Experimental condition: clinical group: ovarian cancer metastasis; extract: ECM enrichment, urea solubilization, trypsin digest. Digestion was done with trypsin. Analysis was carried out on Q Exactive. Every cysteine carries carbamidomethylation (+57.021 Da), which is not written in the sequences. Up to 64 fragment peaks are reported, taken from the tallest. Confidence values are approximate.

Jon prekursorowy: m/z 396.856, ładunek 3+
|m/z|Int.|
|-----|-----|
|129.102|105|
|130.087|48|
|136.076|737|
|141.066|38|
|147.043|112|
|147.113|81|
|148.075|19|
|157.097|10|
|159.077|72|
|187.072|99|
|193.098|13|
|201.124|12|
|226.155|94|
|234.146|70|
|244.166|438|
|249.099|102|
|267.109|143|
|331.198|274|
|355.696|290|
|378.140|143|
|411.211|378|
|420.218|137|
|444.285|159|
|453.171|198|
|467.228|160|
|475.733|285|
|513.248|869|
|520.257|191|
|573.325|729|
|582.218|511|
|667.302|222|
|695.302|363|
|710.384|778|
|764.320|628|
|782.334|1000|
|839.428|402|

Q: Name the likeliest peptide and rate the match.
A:
- YGEEHELSPK (very strong, 99%)

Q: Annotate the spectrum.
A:
mz,ion
129.10,y1-H2O
130.09,y1-NH3
136.08,imm(Y)
147.11,y1
157.10,y3-H2O²⁺
159.08,internal GE-CO
187.07,internal GE
193.10,a2
201.12,internal LS
226.16,y2-H2O
244.17,y2
249.10,internal EH-H2O
267.11,internal EH
331.20,y3
355.70,y6²⁺
411.21,y7-H2O²⁺
420.22,y7²⁺
444.29,y4
453.17,internal GEEH
467.23,internal HELS
475.73,y8-H2O²⁺
513.25,y9²⁺
573.33,y5
710.38,y6
839.43,y7

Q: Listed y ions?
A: y1, y2, y3, y4, y5, y6, y7 and y9.

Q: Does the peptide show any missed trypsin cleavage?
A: Missed cleavages: none.

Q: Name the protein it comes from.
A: Laminin subunit alpha-4 (LAMA4, Q16363), residues 405 to 414.

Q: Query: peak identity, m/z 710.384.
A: The peak at m/z 710.384 is the ion y6, which here means the last 6 residues (HELSPK), charge 1+.